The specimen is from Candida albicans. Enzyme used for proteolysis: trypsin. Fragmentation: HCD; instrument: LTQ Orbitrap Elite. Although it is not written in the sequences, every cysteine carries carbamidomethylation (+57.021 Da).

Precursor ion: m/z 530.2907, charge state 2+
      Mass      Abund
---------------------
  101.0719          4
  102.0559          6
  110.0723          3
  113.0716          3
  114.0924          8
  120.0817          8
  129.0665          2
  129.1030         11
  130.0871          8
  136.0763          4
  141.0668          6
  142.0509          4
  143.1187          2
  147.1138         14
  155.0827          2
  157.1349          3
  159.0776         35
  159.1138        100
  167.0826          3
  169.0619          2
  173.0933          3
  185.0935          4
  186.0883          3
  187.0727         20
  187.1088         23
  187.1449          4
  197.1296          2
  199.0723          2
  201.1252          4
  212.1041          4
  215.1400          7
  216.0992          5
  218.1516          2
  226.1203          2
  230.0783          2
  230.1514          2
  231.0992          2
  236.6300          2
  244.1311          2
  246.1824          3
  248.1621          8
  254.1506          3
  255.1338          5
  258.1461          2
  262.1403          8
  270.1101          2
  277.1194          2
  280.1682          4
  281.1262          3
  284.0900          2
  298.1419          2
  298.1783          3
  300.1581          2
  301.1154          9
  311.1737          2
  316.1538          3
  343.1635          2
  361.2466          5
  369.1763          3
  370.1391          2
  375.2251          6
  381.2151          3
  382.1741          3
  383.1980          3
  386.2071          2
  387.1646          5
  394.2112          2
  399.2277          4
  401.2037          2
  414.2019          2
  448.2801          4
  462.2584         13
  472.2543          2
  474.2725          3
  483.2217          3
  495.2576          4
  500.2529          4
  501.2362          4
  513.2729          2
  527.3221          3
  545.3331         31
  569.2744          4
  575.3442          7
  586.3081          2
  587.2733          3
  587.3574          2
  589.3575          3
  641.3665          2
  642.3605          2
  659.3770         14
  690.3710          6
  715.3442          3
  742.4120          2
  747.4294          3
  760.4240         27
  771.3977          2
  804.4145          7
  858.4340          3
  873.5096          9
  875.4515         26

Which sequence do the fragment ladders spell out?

Since the precursor at m/z 530.2907 has charge 2+, its neutral mass is 1058.567 Da.

From the C-terminus, the y series, with water plus one proton (19.018) as its origin:
y1 147.1138: +128.0960 = K
y2 248.1621: +101.0483 = T
y3 361.2466: +113.0845 = L/I
y4 448.2801: +87.0335 = S
y5 545.3331: +97.0530 = P
y6 659.3770: +114.0439 = N
y7 760.4240: +101.0470 = T
y8 873.5096: +113.0856 = L/I
Delta (MH+ - last y): 186.06 = maybe W, or A + D, or E + G; order not shown

b series, read from the N-terminus, starting from a proton (1.007):
b? 187.0727: +186.0654 = maybe W, or A + D, or E + G; order not shown
b? 300.1581: +113.0854 = L/I
b? 401.2037: +101.0456 = T

These steps get as far as {186.0654}LTNPSLTK, leaving the gaps open. L = Leu or Ile.

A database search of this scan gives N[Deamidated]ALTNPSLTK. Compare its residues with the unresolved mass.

N[Deamidated]A accounts for the 186.0654 gap (calc. 186.064).
Peptide mass: 1058.561 Da (calculated).

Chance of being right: 0.99
Ion assignments:
| m/z | ion |
|---|---|
| 129.10 | y1-H2O |
| 130.09 | y1-NH3 |
| 147.11 | y1 |
| 159.08 | a2 |
| 169.06 | b2-H2O |
| 187.07 | b2 |
| 230.15 | y2-H2O |
| 248.16 | y2 |
| 280.17 | int PSL-H2O |
| 298.18 | int PSL |
| 300.16 | b3 |
| 361.25 | y3 |
| 383.20 | b4-H2O |
| 399.23 | int PSLT |
| 401.20 | b4 |
| 448.28 | y4 |
| 527.32 | y5-H2O |
| 545.33 | y5 |
| 641.37 | y6-H2O |
| 659.38 | y6 |
| 742.41 | y7-H2O |
| 760.42 | y7 |
| 873.51 | y8 |